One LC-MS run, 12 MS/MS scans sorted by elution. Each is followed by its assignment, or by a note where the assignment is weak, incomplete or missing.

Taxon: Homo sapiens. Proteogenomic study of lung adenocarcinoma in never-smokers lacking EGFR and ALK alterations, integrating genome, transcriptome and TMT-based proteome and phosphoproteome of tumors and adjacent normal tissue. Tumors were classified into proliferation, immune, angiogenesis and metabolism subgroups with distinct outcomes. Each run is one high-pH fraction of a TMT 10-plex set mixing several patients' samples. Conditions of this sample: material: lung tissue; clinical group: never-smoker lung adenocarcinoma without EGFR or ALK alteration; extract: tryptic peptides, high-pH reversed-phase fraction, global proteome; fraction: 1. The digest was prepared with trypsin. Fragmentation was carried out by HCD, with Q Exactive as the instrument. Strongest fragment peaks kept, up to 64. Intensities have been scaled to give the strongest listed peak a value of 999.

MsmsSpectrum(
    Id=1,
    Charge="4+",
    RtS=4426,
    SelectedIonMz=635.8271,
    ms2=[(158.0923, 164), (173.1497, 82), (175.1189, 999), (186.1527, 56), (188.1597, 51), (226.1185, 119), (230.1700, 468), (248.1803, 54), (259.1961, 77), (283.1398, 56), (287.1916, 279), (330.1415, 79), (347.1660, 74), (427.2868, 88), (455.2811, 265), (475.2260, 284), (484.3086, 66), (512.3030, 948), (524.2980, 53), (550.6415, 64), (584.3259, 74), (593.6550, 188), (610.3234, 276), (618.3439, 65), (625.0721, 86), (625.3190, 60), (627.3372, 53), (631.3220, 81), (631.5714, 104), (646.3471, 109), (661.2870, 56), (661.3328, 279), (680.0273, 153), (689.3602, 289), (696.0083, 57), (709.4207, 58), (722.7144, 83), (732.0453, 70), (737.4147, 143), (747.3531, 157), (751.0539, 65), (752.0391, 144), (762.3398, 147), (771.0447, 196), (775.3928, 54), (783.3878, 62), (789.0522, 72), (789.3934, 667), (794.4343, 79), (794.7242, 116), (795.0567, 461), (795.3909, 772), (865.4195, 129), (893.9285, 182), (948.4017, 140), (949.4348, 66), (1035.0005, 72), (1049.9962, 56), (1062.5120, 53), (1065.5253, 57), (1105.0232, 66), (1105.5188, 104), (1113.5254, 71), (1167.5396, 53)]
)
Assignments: none
Putative peptide: no confident match

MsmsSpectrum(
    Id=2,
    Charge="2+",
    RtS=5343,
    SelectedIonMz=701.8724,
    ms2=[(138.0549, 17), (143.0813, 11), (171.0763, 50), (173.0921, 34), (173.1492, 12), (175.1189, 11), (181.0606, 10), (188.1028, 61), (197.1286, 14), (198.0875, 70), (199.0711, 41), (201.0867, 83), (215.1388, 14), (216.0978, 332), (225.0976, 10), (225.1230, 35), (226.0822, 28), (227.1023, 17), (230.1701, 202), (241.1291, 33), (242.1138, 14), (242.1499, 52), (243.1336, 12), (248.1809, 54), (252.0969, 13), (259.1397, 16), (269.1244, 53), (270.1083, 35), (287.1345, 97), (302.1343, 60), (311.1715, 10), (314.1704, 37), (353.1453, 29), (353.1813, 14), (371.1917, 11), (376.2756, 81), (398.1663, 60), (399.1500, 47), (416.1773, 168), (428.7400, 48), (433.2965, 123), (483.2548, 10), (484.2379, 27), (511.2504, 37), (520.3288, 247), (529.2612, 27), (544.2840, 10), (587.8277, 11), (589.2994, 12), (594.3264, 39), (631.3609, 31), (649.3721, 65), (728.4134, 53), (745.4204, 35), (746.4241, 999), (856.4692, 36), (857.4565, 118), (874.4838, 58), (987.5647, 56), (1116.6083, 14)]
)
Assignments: 173.0921 internal TA, 188.1028 a2, 198.0875 b2-H2O, 199.0711 b2-NH3, 201.0867 internal AE, 215.1388 internal EL-CO, 216.0978 b2, 225.1230 internal EL-H2O, 227.1023 internal PE, 230.1701 intact tag, 242.1499 internal LQ, 243.1336 internal EL, 259.1397 a3, 269.1244 b3-H2O, 270.1083 b3-NH3, 287.1345 b3, 302.1343 internal TAE, 314.1704 internal AEL, 353.1813 internal ELQ-H2O, 371.1917 internal ELQ, 376.2756 y1, 398.1663 b4-H2O, 399.1500 b4-NH3, 416.1773 b4, 428.7400 y6-H2O²⁺, 433.2965 y2, 511.2504 b5-H2O, 520.3288 y3, 529.2612 b5, 594.3264 y9²⁺, 631.3609 y4-H2O, 649.3721 y4, 728.4134 y5-H2O, 746.4241 y5, 856.4692 y6-H2O, 857.4565 y6-NH3, 874.4838 y6, 987.5647 y7, 1116.6083 y8
Putative peptide: NTAELQPESGK[TMT6plex]
Certainty: 0.99

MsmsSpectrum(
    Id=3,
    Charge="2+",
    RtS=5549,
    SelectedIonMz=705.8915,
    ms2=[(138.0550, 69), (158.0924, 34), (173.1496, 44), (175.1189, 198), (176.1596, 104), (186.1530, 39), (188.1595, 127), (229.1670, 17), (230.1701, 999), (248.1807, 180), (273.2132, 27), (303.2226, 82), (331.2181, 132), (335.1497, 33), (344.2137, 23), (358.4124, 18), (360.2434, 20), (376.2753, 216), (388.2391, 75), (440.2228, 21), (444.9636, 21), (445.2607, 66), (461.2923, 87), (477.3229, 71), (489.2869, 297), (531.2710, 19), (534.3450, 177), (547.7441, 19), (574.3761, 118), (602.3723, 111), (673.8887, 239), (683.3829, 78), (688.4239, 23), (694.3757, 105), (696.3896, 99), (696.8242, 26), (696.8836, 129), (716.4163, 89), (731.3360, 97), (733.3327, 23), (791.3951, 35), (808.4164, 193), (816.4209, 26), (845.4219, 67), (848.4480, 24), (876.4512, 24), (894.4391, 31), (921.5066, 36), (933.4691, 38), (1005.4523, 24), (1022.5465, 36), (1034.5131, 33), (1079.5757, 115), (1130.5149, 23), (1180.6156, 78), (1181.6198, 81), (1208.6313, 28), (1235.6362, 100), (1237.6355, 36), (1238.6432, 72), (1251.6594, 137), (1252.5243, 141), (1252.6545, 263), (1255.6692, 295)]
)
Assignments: 230.1701 intact tag, 303.2226 a1, 331.2181 b1, 360.2434 a2, 376.2753 y1, 388.2391 b2, 461.2923 a3, 477.3229 y2, 489.2869 b3, 534.3450 y3, 574.3761 a4, 602.3723 b4, 688.4239 a5, 694.3757 y4, 696.3896 precursor-H2O²⁺, 696.8836 precursor-NH3²⁺, 716.4163 b5, 791.3951 y5-NH3, 808.4164 y5, 848.4480 a6, 876.4512 b6, 921.5066 y6, 933.4691 b7, 1022.5465 y7, 1034.5131 b8, 1079.5757 y8
Putative peptide: [TMT6plex]-TGTINC[Carbamidomethyl]GTK[TMT6plex] as its M+1 isotope
Certainty: 0.90

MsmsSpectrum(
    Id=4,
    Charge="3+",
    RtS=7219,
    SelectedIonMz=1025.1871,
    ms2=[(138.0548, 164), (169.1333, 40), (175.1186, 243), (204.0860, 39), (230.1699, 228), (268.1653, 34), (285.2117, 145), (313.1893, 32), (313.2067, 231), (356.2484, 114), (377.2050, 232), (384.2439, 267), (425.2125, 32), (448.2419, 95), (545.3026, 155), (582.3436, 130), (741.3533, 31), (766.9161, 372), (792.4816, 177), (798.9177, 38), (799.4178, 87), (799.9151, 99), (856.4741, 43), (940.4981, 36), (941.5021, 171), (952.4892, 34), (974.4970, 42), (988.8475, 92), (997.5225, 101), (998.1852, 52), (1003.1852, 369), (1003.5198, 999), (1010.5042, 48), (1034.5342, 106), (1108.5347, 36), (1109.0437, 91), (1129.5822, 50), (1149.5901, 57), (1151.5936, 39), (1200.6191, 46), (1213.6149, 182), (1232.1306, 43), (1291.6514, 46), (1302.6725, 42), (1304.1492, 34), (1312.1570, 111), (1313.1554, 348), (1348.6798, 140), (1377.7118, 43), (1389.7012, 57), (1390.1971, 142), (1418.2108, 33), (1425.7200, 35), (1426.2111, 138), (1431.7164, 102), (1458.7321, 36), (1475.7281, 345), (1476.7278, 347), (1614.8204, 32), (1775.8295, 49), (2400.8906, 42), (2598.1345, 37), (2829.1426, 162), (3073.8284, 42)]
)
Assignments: 175.1186 y1, 230.1699 intact tag, 268.1653 internal PVA, 377.2050 b1, 384.2439 b2-CH4SO, 448.2419 b2, 582.3436 b4-CH4SO, 792.4816 b6-CH4SO, 798.9177 b13²⁺, 799.4178 b13²⁺ 13C, 799.9151 b13²⁺ 13C2, 856.4741 b6, 941.5021 y8, 1003.1852 precursor-CH4SO³⁺, 1003.5198 precursor-CH4SO³⁺ 13C, 1108.5347 y21²⁺, 1109.0437 y21²⁺ 13C, 1129.5822 y10, 1200.6191 y11, 1213.6149 y23²⁺, 1304.1492 y25-NH3²⁺, 1475.7281 y14, 1476.7278 y14 13C
Putative peptide: [TMT6plex]-M[Oxidation]APTPIPTRSPSDSSTASTPVAEQIER as its M+2 isotope
Certainty: 0.90

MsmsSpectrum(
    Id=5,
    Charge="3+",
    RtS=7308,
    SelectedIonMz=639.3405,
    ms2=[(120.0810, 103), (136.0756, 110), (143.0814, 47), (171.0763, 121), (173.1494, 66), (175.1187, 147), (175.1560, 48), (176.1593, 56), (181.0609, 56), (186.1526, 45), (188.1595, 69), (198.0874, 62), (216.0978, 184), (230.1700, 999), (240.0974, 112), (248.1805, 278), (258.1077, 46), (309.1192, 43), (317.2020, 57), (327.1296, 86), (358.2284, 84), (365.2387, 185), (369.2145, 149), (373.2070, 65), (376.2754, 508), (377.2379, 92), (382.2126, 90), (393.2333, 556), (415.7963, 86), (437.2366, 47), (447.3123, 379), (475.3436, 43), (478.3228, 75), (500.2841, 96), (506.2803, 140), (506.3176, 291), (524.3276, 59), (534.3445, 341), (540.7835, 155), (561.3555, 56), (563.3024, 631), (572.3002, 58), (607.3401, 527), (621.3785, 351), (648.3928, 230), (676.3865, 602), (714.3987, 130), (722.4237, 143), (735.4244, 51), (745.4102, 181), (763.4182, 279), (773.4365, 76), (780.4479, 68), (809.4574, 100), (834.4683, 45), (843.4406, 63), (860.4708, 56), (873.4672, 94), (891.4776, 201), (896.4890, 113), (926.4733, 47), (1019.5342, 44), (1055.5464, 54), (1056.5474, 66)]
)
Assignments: 120.0810 F immonium, 198.0874 internal SQ-H2O, 216.0978 internal SQ, 230.1700 intact tag, 376.2754 y1, 377.2379 b1, 447.3123 y2, 506.2803 b2, 534.3445 y3, 563.3024 b3, 621.3785 y4, 648.3928 a4, 676.3865 b4, 722.4237 y5, 735.4244 a5, 745.4102 b5-H2O, 763.4182 b5, 809.4574 y6, 873.4672 b6-H2O, 891.4776 b6, 896.4890 y7, 1019.5342 b7
Putative peptide: [TMT6plex]-FEGLSQQSSTSSAK[TMT6plex] as its M+1 isotope
Certainty: 0.85
Close rivals: [TMT6plex]-FEGLSQQ[Deamidated]SSTSSAK[TMT6plex], 0.05
The 1 Da shift has two readings: isotope or deamidation.

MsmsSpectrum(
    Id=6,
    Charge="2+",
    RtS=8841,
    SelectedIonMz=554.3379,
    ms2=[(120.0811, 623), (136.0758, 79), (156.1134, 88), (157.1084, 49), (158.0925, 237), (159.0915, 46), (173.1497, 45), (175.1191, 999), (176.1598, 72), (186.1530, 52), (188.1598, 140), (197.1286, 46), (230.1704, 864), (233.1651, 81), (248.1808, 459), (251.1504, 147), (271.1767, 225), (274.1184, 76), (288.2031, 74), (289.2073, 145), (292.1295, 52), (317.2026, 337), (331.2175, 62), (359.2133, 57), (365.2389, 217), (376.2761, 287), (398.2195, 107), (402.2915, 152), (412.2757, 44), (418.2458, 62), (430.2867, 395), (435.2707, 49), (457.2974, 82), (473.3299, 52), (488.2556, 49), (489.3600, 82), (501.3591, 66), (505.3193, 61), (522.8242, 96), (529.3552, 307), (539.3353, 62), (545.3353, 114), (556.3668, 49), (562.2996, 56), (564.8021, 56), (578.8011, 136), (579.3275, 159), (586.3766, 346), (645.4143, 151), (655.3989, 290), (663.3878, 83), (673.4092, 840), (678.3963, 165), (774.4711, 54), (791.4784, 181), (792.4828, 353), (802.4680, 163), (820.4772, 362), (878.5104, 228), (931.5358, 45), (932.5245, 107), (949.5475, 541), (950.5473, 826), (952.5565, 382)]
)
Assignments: 120.0811 F immonium, 157.1084 y1-H2O, 158.0925 y1-NH3, 175.1191 y1, 230.1704 intact tag, 271.1767 y2-NH3, 274.1184 internal GSF-H2O, 288.2031 y2, 289.2073 a1, 292.1295 internal GSF, 317.2026 b1, 402.2915 a2, 412.2757 b2-H2O, 418.2458 y3-NH3, 430.2867 b2, 435.2707 y3, 501.3591 a3, 529.3552 b3, 545.3353 precursor-H2O²⁺, 562.2996 y5-NH3, 579.3275 y5, 586.3766 b4, 645.4143 a5, 655.3989 b5-H2O, 673.4092 b5, 678.3963 y6, 791.4784 y7, 792.4828 a6, 802.4680 b6-H2O, 820.4772 b6
Putative peptide: [TMT6plex]-SLVGSFIR
Certainty: 0.99

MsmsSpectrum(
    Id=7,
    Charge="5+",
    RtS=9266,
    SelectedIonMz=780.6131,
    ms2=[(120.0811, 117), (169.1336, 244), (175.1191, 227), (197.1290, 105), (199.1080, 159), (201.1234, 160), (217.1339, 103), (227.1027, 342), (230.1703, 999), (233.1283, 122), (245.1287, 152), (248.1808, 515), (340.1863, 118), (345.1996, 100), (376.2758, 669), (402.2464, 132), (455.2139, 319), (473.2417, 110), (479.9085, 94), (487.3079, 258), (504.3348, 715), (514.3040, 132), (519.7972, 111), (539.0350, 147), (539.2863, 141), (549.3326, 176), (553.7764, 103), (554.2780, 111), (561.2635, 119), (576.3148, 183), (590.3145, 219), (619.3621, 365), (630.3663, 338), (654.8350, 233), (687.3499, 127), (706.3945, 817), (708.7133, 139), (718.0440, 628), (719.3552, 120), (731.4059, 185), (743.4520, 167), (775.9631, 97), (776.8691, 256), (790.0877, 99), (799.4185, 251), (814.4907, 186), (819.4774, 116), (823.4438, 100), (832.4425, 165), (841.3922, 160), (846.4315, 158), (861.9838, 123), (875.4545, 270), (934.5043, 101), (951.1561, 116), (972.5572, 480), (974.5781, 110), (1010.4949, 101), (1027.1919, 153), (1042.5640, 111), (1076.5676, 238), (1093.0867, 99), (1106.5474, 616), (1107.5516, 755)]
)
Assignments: 120.0811 F immonium, 199.1080 internal EP-CO, 201.1234 internal IS, 217.1339 internal PF-CO, 227.1027 internal EP, 230.1703 intact tag, 245.1287 internal PF, 340.1863 internal PEL, 345.1996 b1, 376.2758 y1, 455.2139 internal VEPE, 473.2417 internal PFVE, 479.9085 b10³⁺, 487.3079 y2-NH3, 504.3348 y2, 561.2635 b12³⁺, 590.3145 b8²⁺, 619.3621 y3, 654.8350 b9²⁺, 706.3945 y4, 718.0440 b14³⁺, 719.3552 b10²⁺, 776.8691 b11²⁺, 799.4185 b16³⁺, 819.4774 y5, 832.4425 b17³⁺, 841.3922 b12²⁺, 875.4545 b18³⁺, 934.5043 y6, 1042.5640 b7, 1076.5676 b14²⁺
Putative peptide: [TMT6plex]-DRWINAGHEEDELK[TMT6plex]PFVEPELDISDQK[TMT6plex] as its M+2 isotope
Certainty: 0.99

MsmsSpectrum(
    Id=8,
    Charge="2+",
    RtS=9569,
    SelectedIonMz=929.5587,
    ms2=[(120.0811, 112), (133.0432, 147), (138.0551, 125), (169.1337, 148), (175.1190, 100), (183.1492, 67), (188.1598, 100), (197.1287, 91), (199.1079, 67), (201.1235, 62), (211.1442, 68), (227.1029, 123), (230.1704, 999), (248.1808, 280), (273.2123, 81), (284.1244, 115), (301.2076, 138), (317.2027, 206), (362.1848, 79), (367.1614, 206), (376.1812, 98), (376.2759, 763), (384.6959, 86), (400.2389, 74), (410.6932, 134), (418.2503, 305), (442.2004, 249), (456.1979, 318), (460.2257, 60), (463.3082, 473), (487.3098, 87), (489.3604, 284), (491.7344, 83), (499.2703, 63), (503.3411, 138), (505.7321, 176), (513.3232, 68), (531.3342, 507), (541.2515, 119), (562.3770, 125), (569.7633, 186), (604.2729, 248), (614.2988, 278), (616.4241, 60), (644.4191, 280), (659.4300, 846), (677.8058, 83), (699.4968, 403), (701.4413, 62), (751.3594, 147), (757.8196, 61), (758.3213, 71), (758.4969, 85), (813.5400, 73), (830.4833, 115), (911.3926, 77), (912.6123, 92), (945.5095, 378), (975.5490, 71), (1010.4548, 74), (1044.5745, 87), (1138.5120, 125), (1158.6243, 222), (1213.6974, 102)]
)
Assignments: 230.1704 intact tag, 317.2027 b1, 376.2759 y1, 400.2389 b2-H2O, 418.2503 b2, 489.3604 y2, 503.3411 a3, 513.3232 b3-H2O, 531.3342 b3, 616.4241 a4, 644.4191 b4, 699.4968 y4, 701.4413 b5, 813.5400 y5, 830.4833 b6, 912.6123 y6, 945.5095 b7, 1044.5745 b8, 1158.6243 b9, 1213.6974 y9
Putative peptide: [TMT6plex]-STLIGEDVNPLIK[TMT6plex] as its M+1 isotope
Certainty: 0.99

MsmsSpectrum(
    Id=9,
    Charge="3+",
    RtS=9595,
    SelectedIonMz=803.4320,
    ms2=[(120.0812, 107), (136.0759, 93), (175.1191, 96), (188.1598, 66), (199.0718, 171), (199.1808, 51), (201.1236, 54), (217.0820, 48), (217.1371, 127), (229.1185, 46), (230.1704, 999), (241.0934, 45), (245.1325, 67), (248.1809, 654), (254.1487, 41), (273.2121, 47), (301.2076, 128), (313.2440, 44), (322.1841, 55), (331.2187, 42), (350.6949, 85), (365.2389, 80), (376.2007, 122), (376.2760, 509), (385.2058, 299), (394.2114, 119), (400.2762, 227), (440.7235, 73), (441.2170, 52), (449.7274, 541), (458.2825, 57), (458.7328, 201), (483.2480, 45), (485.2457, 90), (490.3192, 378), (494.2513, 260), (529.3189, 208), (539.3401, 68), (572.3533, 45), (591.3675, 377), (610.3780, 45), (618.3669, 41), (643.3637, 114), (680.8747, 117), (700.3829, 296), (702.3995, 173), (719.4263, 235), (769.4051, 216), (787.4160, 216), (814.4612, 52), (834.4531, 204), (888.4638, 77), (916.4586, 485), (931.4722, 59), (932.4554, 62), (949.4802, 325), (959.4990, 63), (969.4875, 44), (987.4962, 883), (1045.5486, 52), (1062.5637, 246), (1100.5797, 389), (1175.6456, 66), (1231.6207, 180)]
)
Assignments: 199.0718 internal SE-H2O, 201.1236 internal VE-CO, 217.0820 internal SE, 217.1371 internal LM-CO, 229.1185 internal VE, 230.1704 intact tag, 245.1325 internal LM, 273.2121 a1, 301.2076 b1, 376.2760 y1, 400.2762 b2, 490.3192 y2, 529.3189 b3, 591.3675 y3, 643.3637 b4, 700.3829 b5, 702.3995 y4-NH3, 719.4263 y4, 769.4051 b6-H2O, 787.4160 b6, 834.4531 y5, 888.4638 a7, 916.4586 b7, 931.4722 y6-H2O, 932.4554 y6-NH3, 949.4802 y6, 959.4990 a8, 969.4875 b8-H2O, 987.4962 b8, 1062.5637 y7, 1100.5797 b9, 1175.6456 y8, 1231.6207 b10
Putative peptide: [TMT6plex]-AVENGSEALMILDDQTNK[TMT6plex] as its M+2 isotope
Certainty: 0.90

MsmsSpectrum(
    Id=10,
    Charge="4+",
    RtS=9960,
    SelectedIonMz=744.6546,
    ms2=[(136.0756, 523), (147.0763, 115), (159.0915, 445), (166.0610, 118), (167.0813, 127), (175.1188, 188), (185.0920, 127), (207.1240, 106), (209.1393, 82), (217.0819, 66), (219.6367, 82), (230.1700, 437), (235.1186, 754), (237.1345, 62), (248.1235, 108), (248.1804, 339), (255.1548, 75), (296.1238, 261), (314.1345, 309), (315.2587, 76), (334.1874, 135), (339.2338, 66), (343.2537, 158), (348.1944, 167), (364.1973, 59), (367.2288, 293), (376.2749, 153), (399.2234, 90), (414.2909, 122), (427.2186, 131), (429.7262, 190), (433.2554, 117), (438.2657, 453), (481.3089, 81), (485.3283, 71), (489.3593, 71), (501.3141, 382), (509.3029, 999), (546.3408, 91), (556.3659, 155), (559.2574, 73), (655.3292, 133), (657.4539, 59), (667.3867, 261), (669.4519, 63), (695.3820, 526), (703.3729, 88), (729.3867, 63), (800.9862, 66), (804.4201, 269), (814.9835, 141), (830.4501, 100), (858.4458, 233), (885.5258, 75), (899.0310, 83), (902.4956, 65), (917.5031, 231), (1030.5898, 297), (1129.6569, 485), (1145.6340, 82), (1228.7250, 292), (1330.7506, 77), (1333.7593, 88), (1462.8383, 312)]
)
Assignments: 136.0756 Y immonium, 159.0915 W immonium, 167.0813 internal PS-H2O, 175.1188 y1, 185.0920 internal PS, 207.1240 internal PH-CO, 209.1393 internal HV-CO, 217.0819 internal SE, 219.6367 b2²⁺, 230.1700 intact tag, 235.1186 internal PH, 237.1345 internal HV, 255.1548 b3²⁺, 296.1238 internal PSE-H2O, 314.1345 internal PSE, 334.1874 internal PHV, 339.2338 a1, 348.1944 b4²⁺, 367.2288 b1, 427.2186 internal PSEI, 429.7262 b5²⁺, 433.2554 internal PHVV, 438.2657 b2, 481.3089 a3, 501.3141 y4, 509.3029 b3, 546.3408 internal PHVVL, 655.3292 internal PSEILD, 667.3867 a4, 695.3820 b4, 703.3729 y6, 804.4201 y7, 830.4501 a5, 858.4458 b5, 917.5031 y8, 1030.5898 y9, 1129.6569 y10, 1228.7250 y11, 1462.8383 y13
Putative peptide: [TMT6plex]-HAAWYPSEILDPHVVLLTSDNVIR as its M+1 isotope
Certainty: 0.99

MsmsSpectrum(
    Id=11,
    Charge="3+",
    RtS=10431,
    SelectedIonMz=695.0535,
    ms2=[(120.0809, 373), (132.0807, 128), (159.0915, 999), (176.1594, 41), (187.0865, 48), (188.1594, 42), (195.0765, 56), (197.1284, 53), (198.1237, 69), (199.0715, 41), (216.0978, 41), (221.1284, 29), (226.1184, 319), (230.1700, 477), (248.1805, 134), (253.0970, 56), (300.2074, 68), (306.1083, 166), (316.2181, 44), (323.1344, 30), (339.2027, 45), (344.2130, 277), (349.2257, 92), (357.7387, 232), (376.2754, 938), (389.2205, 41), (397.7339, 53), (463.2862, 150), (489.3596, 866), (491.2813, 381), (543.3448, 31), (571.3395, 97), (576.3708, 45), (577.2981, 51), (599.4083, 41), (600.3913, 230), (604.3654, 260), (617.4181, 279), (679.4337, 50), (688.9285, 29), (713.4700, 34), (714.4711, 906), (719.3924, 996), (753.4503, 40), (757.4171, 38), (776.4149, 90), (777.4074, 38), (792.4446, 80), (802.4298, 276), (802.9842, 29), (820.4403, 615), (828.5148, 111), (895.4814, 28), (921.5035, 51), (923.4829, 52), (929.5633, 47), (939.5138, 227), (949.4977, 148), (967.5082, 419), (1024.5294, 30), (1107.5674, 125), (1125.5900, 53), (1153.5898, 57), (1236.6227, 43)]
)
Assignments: 120.0809 F immonium, 159.0915 W immonium, 198.1237 internal PQ-CO, 216.0978 internal TN, 226.1184 internal PQ, 230.1700 intact tag, 316.2181 a1, 339.2027 internal PQI, 344.2130 b1, 349.2257 y4-NH3²⁺, 357.7387 y4²⁺, 376.2754 y1, 463.2862 a2, 489.3596 y2, 491.2813 b2, 576.3708 a3, 599.4083 y3-H2O, 600.3913 y3-NH3, 604.3654 b3, 617.4181 y3, 714.4711 y4, 719.3924 b4, 792.4446 a5, 802.4298 b5-H2O, 820.4403 b5, 828.5148 y5, 929.5633 y6, 939.5138 a6, 949.4977 b6-H2O, 967.5082 b6, 1125.5900 a7, 1153.5898 b7, 1236.6227 b8-H2O
Putative peptide: [TMT6plex]-NFLDTFWTNPQIK[TMT6plex] as its M+1 isotope
Certainty: 0.99

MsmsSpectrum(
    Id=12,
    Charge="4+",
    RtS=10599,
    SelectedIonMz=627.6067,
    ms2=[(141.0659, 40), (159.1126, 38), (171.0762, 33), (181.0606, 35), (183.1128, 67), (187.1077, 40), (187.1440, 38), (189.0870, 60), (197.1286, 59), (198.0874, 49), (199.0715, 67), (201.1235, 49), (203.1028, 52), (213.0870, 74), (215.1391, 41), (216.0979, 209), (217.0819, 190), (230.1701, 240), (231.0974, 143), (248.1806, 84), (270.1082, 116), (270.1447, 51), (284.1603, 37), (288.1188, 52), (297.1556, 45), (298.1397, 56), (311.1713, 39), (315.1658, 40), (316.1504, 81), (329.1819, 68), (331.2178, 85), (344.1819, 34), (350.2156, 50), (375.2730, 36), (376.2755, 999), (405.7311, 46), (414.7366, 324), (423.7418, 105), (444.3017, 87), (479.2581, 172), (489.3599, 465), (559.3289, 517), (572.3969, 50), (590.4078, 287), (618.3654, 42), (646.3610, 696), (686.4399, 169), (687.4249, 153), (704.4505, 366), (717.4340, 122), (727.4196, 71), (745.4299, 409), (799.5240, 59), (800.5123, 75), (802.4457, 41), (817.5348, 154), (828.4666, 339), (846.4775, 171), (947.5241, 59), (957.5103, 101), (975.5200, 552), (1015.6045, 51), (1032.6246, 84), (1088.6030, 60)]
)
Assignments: 159.1126 internal SV-CO, 183.1128 internal VT-H2O, 187.1077 internal SV, 187.1440 internal TI-CO, 189.0870 internal SE-CO, 197.1286 internal TI-H2O, 198.0874 internal SQ-H2O, 199.0715 internal SE-H2O, 201.1235 internal VT, 203.1028 internal TE-CO, 213.0870 internal TE-H2O, 215.1391 internal TI, 216.0979 internal SQ, 217.0819 internal SE, 230.1701 intact tag, 231.0974 internal TE, 270.1082 internal ASE-H2O, 288.1188 internal ASE, 297.1556 internal VSQ-H2O, 298.1397 internal LDS-H2O, 311.1713 internal SQL-H2O, 315.1658 internal VSQ, 316.1504 internal LDS, 329.1819 internal SQL, 331.2178 b1, 344.1819 internal TEL, 376.2755 y1, 444.3017 b2, 489.3599 y2, 559.3289 b3, 572.3969 y3-H2O, 590.4078 y3, 618.3654 a4, 646.3610 b4, 686.4399 y4-H2O, 687.4249 y4-NH3, 704.4505 y4, 717.4340 a5, 727.4196 b5-H2O, 745.4299 b5, 799.5240 y5-H2O, 800.5123 y5-NH3, 817.5348 y5, 828.4666 b6-H2O, 846.4775 b6, 947.5241 a7, 957.5103 b7-H2O, 975.5200 b7, 1015.6045 y7-NH3, 1032.6246 y7, 1088.6030 b8
Putative peptide: [TMT6plex]-TLDSVTELASEVSQLNTIK[TMT6plex] as its M+1 isotope
Certainty: 0.99